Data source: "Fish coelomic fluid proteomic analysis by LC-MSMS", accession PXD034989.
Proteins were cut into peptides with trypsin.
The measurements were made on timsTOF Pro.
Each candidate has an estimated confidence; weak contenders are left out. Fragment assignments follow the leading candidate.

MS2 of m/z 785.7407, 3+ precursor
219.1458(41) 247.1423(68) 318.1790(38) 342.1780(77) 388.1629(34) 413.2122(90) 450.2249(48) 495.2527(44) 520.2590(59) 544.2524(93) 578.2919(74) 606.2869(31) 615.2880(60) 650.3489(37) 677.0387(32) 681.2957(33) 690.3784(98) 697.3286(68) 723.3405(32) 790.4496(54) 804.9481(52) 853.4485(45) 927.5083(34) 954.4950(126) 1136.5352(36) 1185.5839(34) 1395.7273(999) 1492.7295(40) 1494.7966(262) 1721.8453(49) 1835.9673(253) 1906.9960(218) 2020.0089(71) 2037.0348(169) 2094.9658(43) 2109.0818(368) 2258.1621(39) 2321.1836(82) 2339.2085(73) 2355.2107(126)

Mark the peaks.
578.2919	y5
790.4496	y7 +VI
927.5083	y8 +H
1185.5839	y10 +EE
1395.7273	y12 +PI
1494.7966	y13 +V
1835.9673	y16 +NNL
1906.9960	y17 +A
2109.0818	y19 +AM
247.1423	b2 +VF
318.1790	b3 +A
520.2590	b5 +MA
2020.0089	y18-H2O
219.1458	a2
2355.2107	precursor
342.1780	int. NNL
388.1629	int. AMAN
413.2122	int. ANNL
606.2869	int. PIEEH

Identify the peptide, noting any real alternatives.
VFAMANNLVPIEEHVIC[Carbamidomethyl]SALK 99%

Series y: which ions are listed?
y5, y7, y8, y10, y12, y13, y16, y17 and y19.

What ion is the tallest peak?
That peak, m/z 1395.7273, is y12: the last 12 residues (PIEEHVICSALK), charge 1+.

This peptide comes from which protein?
Complement C3-like (LOC109052108, A0A9Q9YH83, Cyprinus carpio), residues 1065 to 1085 (not unique: other genes encoding it, 1).

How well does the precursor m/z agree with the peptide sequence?
theoretical_mz=785.7448; error=-5.3 ppm.